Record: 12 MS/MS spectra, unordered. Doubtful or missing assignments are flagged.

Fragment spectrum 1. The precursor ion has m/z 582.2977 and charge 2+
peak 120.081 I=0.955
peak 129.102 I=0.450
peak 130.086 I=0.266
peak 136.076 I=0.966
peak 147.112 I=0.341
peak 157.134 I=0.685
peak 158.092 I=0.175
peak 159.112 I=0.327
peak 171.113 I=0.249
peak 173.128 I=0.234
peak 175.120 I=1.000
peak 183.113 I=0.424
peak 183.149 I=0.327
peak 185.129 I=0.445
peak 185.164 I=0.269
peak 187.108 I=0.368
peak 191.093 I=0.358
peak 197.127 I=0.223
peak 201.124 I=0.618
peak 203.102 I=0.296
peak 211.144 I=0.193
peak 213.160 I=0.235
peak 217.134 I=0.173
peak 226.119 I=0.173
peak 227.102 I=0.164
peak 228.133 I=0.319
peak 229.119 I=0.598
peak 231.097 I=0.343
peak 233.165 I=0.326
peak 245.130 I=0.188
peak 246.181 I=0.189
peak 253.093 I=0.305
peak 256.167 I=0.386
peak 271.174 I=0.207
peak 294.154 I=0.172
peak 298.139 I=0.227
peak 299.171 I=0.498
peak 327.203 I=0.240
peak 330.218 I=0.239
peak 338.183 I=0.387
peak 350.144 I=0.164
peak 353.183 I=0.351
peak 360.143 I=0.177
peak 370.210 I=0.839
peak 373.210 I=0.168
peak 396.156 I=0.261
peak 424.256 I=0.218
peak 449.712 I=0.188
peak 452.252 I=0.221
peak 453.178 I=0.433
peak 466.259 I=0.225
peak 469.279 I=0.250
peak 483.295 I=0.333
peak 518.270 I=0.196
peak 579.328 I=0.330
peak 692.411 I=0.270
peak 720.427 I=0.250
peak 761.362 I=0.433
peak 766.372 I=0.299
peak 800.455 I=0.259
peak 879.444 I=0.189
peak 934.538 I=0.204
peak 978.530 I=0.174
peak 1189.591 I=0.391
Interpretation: unassigned

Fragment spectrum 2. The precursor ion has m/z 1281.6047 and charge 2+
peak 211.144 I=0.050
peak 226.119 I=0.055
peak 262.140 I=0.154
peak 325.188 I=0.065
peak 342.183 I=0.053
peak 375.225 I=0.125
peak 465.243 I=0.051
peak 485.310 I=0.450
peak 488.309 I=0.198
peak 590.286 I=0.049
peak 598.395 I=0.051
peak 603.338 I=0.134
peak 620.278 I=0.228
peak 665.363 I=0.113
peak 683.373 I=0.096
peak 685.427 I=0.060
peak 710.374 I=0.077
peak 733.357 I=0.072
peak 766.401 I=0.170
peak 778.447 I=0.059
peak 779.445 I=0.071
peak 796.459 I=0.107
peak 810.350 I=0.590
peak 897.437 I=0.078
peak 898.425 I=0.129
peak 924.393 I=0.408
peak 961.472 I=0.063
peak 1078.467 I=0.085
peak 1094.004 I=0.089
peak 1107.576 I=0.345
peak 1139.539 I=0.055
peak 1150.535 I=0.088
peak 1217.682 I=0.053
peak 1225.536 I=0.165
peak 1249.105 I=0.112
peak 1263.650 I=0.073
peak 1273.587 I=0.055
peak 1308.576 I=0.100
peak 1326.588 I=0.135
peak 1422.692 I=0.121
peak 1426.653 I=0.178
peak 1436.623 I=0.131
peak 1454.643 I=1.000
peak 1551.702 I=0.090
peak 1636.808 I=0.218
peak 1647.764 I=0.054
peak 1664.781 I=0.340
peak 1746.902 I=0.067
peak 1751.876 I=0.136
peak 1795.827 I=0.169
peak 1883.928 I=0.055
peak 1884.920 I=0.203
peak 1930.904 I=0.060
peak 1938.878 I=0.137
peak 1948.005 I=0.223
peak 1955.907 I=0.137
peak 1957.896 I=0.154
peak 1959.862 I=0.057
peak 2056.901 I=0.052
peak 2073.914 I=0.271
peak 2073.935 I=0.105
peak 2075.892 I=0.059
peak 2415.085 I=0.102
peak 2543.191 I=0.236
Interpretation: no reliable match

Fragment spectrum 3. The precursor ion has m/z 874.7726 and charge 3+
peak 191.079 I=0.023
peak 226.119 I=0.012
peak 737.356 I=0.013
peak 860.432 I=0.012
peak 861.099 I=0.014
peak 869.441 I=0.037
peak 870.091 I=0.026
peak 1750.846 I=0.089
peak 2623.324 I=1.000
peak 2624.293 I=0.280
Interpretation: none found

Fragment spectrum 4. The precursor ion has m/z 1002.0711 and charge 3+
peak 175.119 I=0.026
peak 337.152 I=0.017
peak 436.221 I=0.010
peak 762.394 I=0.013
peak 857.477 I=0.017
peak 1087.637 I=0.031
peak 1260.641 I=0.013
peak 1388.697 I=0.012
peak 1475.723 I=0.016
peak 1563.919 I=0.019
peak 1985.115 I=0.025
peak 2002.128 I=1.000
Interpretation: unknown

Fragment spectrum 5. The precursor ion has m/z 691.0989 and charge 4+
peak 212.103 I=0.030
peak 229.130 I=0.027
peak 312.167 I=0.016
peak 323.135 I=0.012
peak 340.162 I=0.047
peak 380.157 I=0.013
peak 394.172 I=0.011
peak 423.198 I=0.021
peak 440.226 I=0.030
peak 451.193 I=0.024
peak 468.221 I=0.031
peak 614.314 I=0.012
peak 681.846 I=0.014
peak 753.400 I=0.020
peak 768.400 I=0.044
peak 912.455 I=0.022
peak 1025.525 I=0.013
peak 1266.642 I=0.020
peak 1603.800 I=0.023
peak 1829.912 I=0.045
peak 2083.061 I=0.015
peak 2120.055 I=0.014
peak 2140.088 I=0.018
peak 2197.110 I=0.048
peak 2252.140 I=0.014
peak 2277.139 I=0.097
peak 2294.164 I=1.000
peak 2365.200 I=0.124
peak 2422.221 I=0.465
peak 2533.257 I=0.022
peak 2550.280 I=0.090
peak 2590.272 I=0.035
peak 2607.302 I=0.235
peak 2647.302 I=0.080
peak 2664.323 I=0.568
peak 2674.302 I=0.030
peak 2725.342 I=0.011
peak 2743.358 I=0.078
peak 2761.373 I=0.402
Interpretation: unassigned

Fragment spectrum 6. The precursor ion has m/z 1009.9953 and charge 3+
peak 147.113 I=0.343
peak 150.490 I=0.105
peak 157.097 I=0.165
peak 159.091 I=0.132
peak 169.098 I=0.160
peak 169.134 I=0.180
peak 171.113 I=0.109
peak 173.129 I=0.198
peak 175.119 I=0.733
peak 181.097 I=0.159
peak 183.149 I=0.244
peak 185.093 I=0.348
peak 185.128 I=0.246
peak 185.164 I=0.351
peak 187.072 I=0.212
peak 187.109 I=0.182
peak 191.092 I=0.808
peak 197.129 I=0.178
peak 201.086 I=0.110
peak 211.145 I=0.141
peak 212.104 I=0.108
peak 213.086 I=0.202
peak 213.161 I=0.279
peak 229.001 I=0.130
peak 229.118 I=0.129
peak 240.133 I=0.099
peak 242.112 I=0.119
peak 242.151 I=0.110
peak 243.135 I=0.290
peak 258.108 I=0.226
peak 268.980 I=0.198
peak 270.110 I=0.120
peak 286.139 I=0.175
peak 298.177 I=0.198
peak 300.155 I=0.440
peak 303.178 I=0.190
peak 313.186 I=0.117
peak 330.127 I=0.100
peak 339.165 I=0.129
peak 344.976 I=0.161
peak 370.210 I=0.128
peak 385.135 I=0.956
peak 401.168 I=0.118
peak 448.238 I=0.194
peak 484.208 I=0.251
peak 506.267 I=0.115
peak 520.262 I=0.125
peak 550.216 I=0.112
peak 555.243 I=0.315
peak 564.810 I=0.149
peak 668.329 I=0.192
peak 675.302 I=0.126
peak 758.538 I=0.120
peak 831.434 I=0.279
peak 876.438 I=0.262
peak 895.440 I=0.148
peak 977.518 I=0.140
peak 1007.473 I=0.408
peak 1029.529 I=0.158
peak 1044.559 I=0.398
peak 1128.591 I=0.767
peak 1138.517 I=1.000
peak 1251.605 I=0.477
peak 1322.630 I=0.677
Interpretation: unassigned

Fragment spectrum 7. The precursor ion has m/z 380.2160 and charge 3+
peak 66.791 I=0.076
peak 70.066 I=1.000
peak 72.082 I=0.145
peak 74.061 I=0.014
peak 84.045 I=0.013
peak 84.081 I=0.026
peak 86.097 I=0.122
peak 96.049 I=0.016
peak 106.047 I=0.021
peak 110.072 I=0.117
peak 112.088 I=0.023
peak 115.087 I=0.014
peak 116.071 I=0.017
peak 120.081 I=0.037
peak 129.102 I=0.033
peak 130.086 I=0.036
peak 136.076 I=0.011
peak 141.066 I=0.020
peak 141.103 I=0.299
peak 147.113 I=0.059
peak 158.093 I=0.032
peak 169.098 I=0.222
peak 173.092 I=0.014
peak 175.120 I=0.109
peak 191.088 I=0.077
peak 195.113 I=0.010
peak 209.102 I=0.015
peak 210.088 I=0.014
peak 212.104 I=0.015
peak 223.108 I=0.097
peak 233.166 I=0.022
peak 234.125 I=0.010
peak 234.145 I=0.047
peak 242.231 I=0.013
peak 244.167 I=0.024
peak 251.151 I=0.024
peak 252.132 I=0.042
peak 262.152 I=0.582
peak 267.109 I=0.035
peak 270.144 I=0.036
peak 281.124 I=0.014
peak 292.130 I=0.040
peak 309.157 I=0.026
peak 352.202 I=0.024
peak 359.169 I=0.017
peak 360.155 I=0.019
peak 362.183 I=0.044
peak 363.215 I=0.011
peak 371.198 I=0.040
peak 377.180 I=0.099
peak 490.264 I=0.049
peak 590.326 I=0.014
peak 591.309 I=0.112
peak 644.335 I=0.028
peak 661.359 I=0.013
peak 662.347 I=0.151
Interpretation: no peptide assigned

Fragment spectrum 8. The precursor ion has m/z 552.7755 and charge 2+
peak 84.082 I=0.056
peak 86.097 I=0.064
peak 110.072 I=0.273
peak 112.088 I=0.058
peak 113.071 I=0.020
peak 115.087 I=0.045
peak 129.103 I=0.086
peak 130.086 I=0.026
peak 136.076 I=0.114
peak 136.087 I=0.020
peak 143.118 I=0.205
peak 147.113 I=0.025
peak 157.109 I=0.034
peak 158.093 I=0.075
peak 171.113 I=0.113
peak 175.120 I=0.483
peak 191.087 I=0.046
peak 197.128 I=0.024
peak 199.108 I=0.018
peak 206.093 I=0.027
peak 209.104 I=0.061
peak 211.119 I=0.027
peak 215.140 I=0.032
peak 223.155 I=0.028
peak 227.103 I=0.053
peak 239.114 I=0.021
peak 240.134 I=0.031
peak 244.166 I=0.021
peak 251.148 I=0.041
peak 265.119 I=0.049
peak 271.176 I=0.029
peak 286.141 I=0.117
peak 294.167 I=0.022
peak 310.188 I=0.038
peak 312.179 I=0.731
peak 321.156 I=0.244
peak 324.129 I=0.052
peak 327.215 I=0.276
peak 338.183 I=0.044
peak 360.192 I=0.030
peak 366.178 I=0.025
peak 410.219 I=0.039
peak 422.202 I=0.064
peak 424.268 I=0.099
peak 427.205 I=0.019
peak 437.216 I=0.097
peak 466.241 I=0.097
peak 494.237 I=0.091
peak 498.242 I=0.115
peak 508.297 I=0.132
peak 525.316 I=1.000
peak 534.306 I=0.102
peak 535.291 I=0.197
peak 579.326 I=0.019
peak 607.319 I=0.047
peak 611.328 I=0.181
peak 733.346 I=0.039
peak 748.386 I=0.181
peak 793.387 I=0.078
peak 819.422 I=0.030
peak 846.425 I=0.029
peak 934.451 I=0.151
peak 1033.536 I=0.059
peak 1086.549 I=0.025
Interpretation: AVDAHLADHR - probable
Peak assignments: 312.179 is y2, 175.120 is y1, 110.072 is immonium H, 143.118 is a2, 748.386 is y6, 611.328 is y5, 934.451 is y8, 286.141 is b3, 498.242 is y4, 171.113 is b2, 466.241 is a5, 437.216 is int. DAHL, 494.237 is b5, 793.387 is b8, 158.093 is y1-NH3, 86.097 is immonium L/I, 209.104 is int. AH, 112.088 is immonium R-NH3, 324.129 is int. DAH, 607.319 is b6, 410.219 is y7^2+, 157.109 is y1-H2O, 819.422 is y7, 294.167 is y2-H2O, 579.326 is a6, 427.205 is y3

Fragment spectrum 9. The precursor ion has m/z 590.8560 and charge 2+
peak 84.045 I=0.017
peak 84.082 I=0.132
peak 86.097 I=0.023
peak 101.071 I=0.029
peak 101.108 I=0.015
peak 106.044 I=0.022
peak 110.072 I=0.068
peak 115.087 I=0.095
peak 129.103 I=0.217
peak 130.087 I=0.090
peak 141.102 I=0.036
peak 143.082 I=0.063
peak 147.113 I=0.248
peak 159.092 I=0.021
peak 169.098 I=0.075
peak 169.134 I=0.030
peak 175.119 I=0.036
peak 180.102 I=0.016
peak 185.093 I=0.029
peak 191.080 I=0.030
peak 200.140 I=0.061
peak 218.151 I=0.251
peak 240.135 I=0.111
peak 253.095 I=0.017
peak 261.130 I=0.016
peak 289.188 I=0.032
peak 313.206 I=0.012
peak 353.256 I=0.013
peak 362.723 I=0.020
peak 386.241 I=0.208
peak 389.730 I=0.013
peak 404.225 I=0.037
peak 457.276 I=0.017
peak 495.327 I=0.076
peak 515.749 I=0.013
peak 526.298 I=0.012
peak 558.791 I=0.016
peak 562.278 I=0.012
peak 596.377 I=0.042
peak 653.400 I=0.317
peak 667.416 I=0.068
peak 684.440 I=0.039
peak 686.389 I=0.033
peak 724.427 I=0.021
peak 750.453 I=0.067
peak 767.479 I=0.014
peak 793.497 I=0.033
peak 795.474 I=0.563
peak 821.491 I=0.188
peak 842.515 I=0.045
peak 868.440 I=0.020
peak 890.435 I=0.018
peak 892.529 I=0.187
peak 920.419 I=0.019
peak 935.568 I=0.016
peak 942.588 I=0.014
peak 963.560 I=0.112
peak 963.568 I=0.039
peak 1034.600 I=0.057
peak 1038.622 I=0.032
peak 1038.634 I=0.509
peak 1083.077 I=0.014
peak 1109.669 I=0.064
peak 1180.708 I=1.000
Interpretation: not identified

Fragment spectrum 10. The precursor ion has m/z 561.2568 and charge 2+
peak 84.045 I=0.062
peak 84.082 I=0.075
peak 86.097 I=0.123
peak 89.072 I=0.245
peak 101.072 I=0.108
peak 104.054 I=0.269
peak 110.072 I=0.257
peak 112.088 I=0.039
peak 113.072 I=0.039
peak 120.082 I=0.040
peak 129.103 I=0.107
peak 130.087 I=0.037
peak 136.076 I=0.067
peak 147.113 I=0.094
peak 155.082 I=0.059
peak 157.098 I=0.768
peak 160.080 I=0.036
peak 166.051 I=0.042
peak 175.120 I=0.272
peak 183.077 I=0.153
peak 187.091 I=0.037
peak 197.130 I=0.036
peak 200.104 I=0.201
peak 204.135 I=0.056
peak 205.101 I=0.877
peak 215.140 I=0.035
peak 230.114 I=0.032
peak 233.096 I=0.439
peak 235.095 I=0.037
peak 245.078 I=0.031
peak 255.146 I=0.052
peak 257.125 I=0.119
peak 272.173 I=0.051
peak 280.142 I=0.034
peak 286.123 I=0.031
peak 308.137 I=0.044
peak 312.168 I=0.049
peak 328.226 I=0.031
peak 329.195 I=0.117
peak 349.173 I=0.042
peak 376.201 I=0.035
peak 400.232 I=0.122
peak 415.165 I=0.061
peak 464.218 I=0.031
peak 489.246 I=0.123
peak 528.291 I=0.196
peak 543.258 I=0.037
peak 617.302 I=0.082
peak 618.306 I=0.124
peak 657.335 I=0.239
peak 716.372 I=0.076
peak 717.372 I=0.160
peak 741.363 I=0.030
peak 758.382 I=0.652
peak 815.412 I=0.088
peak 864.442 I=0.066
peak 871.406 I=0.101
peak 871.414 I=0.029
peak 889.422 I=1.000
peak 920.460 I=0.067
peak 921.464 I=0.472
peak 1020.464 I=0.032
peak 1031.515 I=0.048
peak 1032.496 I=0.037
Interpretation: unknown

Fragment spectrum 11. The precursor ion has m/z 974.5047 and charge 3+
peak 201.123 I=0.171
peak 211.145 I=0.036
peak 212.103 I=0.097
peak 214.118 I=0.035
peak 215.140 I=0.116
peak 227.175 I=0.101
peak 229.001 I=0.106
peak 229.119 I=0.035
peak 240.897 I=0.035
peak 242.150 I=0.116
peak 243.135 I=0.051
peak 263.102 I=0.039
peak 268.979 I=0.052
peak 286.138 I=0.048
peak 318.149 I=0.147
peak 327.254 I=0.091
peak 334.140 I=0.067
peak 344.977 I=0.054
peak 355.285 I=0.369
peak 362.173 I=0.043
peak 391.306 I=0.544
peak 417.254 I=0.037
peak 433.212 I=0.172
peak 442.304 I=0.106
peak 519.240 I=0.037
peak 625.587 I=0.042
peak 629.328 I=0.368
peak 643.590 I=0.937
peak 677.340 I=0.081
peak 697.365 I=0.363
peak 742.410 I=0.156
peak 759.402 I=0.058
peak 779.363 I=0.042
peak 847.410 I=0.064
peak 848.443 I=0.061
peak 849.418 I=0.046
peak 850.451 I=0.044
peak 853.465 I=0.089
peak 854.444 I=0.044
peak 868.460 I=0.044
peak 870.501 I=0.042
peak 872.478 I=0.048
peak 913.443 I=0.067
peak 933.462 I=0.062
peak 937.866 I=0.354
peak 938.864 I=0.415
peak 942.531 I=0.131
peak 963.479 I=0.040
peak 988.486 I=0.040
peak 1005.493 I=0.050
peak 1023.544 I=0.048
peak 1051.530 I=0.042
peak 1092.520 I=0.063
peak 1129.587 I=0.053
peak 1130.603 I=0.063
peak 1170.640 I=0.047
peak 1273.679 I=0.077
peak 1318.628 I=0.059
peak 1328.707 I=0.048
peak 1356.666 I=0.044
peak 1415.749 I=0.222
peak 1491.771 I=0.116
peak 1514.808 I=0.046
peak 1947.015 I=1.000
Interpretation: no confident match

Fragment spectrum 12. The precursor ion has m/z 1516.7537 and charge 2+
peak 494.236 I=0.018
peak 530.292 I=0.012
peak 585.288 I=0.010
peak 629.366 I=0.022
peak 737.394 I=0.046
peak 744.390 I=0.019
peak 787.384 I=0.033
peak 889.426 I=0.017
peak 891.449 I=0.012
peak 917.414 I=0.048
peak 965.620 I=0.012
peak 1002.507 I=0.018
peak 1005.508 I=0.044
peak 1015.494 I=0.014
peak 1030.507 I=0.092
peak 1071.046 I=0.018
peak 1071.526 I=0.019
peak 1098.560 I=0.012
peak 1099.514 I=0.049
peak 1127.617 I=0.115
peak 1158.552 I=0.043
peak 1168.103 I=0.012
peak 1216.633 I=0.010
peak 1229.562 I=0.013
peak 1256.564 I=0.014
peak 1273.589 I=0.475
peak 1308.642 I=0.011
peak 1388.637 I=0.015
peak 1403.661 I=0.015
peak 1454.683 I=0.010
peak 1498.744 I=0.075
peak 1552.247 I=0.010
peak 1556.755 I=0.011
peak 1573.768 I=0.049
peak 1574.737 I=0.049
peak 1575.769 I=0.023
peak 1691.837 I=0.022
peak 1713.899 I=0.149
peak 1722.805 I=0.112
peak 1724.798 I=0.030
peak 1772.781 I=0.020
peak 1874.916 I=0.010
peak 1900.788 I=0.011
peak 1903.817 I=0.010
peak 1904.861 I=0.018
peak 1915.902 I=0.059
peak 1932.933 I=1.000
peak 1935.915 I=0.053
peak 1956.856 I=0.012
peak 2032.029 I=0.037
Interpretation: none found

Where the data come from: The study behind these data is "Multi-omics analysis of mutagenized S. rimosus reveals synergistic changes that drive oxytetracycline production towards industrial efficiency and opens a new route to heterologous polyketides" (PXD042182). The sample is from Streptomyces rimosus subsp. rimosus. The proteins had been digested by trypsin. MS/MS acquired on Q Exactive HF. The software merged each recognised isotope cluster into one peak at charge 1.